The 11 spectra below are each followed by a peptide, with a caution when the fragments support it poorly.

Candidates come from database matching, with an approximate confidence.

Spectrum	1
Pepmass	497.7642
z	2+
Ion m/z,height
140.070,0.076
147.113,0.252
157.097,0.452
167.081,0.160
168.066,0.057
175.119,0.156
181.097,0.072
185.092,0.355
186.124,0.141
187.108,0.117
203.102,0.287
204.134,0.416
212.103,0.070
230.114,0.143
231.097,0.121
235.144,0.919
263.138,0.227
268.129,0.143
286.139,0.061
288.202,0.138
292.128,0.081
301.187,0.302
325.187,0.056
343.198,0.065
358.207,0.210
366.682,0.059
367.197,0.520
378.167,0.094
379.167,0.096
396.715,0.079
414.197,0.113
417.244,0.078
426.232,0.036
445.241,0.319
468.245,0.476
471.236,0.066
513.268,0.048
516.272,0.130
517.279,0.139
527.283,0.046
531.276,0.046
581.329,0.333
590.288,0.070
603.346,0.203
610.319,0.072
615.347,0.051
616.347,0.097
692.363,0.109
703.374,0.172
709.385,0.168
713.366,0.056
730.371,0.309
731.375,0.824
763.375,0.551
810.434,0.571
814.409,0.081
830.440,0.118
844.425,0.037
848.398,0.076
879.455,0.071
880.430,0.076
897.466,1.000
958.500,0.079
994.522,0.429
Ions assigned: y1 at 147.113 | y2 at 204.134 | y3 at 367.197 | y4 at 468.245 | y5 at 581.329 | y6 at 709.385 | y7 at 810.434 | y8 at 897.466 | b2 at 185.092 | b3 at 286.139 | b4 at 414.197 | b5 at 527.283 | y2-H2O at 186.124 | y2-NH3 at 187.108 | y6-NH3 at 692.363 | y7-H2O++ at 396.715 | y8-H2O at 879.455 | b2-H2O at 167.081 | b3-H2O at 268.129 | b6-H2O at 610.319 | a2 at 157.097 | p at 994.522 | internal-TQ-H2O at 212.103 | internal-TQ at 230.114 | internal-TQL-H2O at 325.187 | internal-TQL at 343.198
Ranking:
* PSTQLTYGK [99%]
Taxon: Caenorhabditis elegans | Precursor neutral mass: 993.514 Da | Order not shown by the fragments: none

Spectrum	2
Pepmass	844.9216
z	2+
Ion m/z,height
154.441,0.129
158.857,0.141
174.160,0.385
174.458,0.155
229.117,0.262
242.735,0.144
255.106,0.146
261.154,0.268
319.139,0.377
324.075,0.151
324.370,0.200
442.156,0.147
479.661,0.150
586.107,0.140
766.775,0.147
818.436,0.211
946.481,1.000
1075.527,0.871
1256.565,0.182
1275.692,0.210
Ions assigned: y2 at 261.154 | y7 at 818.436 | y9 at 946.481 | y10 at 1075.527 | b2 at 229.117
Ranking:
* IN(+0.98)GQSLEGASLEEVNK [75%]
Precursor neutral mass: 1687.829 Da

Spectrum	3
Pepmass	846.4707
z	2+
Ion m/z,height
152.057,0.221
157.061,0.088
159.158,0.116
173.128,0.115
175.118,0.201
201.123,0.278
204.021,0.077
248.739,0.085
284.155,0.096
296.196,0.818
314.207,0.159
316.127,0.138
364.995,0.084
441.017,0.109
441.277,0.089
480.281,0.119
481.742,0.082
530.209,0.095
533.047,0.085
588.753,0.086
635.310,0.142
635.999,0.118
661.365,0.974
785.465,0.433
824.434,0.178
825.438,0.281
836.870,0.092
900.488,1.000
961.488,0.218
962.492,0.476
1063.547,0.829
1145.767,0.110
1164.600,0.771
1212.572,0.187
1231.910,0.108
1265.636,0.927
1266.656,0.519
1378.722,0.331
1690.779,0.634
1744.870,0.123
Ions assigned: y1 at 175.118 | y7 at 785.465 | y8 at 900.488 | y9 at 1063.547 | y10 at 1164.600 | y11 at 1265.636 | y12 at 1378.722 | b2 at 201.123 | b3 at 314.207 | b3-H2O at 296.196 | a2 at 173.128
Ranking:
* ISILTTYN(+0.98)GQAQLIR [99%]
Taxon: Caenorhabditis elegans | Precursor neutral mass: 1690.927 Da | Order not shown by the fragments: I1-S2, G9-I14

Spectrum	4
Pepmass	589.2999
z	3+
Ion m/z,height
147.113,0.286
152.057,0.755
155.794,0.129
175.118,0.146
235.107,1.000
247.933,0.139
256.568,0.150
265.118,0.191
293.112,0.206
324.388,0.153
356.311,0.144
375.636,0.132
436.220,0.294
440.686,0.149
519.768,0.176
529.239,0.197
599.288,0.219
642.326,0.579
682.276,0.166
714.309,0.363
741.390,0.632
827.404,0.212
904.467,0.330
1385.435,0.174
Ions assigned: y1 at 147.113 | y4 at 436.220 | y5 at 599.288 | y6 at 714.309 | y7 at 827.404 | b4 at 529.239 | b5 at 642.326 | b6 at 741.390
Ranking:
* IYN(+0.98)HLVPTIDYSAMK [90%]
Precursor neutral mass: 1764.878 Da | Order not shown by the fragments: I1-H4, P7-T8, S12-M14

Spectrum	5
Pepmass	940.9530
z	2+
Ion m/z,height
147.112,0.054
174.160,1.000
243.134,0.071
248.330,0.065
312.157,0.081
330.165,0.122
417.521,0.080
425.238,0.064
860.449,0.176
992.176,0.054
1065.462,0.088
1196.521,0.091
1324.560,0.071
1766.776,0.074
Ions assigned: y1 at 147.112 | y10 at 1065.462 | y12 at 1324.560 | b2 at 243.134 | b3 at 330.165 | b3-H2O at 312.157 | b4-H2O at 425.238
Ranking:
* LESLLQMESQATSEADK as its M+1 isotope [90%]
Taxon: Caenorhabditis elegans | Precursor neutral mass: 1879.891 Da (M+1 peak) | Order not shown by the fragments: L1-E2, Q6-M7, E8-D16

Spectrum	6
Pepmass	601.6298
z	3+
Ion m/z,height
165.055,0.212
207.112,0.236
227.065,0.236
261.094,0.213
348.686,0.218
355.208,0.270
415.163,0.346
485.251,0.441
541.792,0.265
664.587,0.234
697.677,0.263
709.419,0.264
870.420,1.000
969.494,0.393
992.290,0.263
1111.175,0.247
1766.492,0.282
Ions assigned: y7 at 870.420 | y8 at 969.494 | y8++ at 485.251 | y9++ at 541.792 | b2-H2O at 227.065
Ranking:
* EDSFELIVC(+57.02)HAN(+0.98)VIR [55%]
Precursor neutral mass: 1801.868 Da

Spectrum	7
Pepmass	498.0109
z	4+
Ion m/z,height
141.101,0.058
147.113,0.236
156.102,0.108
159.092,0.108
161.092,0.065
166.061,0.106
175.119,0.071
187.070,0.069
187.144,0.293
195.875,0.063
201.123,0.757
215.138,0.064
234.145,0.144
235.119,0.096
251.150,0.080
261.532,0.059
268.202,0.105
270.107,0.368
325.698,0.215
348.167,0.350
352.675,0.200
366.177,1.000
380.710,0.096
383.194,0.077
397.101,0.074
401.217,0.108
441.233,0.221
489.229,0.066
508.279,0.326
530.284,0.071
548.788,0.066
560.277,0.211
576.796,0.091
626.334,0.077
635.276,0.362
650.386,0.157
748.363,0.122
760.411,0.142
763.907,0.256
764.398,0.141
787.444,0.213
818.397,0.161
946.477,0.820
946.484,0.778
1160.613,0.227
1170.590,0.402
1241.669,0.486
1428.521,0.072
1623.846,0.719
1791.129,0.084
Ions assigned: y1 at 147.113 | y2 at 234.145 | y6 at 760.411 | y6++ at 380.710 | y8 at 946.477 | y9++ at 530.284 | y11 at 1241.669 | y14++ at 763.907 | y15 at 1623.846 | b3 at 366.177 | b6 at 635.276 | b7 at 748.363 | b3-H2O at 348.167 | a2 at 201.123 | internal-GE at 187.070 | internal-HP at 235.119 | internal-IH at 251.150 | internal-PGD at 270.107 | internal-PGDL at 383.194
Ranking:
* DIHPGDLVT(-18.01)IGEC(+57.02)RPLSK [80%]
Precursor neutral mass: 1988.014 Da

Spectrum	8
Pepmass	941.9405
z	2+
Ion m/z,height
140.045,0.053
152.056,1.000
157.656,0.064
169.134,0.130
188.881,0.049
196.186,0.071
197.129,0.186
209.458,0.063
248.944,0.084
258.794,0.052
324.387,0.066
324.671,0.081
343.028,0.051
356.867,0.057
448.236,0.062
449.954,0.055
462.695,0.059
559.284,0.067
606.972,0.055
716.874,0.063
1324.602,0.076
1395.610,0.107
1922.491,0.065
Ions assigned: y4 at 448.236 | y12 at 1324.602 | y13 at 1395.610 | b2 at 197.129 | b5 at 559.284 | a2 at 169.134
Ranking:
* PVYQAMETSEAEVAETK [90%]
Taxon: Caenorhabditis elegans | Precursor neutral mass: 1881.866 Da | Order not shown by the fragments: P1-V2, Y3-Q4, M6-V13, A14-K17

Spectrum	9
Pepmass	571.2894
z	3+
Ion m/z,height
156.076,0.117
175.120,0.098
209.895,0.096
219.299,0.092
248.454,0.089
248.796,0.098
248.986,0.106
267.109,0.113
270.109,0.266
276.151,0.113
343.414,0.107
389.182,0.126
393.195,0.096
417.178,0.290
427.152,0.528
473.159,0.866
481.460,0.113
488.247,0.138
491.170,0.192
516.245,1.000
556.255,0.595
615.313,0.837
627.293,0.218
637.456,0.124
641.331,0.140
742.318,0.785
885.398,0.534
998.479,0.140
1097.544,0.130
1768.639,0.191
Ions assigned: y2 at 276.151 | y5 at 641.331 | y7 at 885.398 | y8 at 998.479 | y9 at 1097.544 | b3 at 270.109 | b4 at 417.178 | b5 at 516.245 | b6 at 615.313 | a4 at 389.182 | a5 at 488.247 | internal-EH at 267.109
Ranking:
* PGDFVVVLDEVEHEK [99%]
Taxon: Caenorhabditis elegans | Precursor neutral mass: 1710.846 Da | Order not shown by the fragments: P1-D3, D9-E10, V11-H13, E14-K15

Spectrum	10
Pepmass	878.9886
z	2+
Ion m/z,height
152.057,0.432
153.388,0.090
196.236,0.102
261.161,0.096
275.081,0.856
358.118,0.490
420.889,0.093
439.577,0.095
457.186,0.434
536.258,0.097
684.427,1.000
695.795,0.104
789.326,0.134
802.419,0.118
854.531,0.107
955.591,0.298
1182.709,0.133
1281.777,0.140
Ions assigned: y6 at 684.427 | y8 at 854.531 | y9 at 955.591 | y11 at 1182.709 | y12 at 1281.777 | b2 at 275.081 | b3-H2O at 358.118 | b4-H2O at 457.186
Ranking:
* NC(+57.02)TVVNLTAVPVIDLK as its M+1 isotope [90%]
Taxon: Caenorhabditis elegans | Precursor neutral mass: 1755.963 Da (M+1 peak) | Order not shown by the fragments: N1-C2, T3-V4, N6-L7, A9-V10, P11-K16

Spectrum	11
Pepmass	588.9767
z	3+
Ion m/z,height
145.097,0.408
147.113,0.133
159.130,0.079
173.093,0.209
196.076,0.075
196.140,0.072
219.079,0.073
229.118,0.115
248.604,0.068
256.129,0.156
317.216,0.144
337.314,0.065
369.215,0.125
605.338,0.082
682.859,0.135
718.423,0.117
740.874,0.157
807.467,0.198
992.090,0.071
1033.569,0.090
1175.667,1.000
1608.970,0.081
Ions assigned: y1 at 147.113 | y5 at 605.338 | y6 at 718.423 | y9 at 1033.569 | y12++ at 682.859 | b2 at 173.093 | a2 at 145.097
Ranking:
* TAIDMSLSDIISTNRK [90%]
Taxon: Caenorhabditis elegans | Precursor neutral mass: 1763.908 Da | Order not shown by the fragments: T1-A2, I3-D4, M5-L7, S8-I10, S12-R15

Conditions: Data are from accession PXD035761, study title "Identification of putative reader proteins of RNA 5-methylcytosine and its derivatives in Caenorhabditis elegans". The sample material stems from Caenorhabditis elegans. The proteins had been digested by trypsin. Instrument for these spectra: Q Exactive. Fragments with a clear isotope pattern were recalculated as singly charged ions.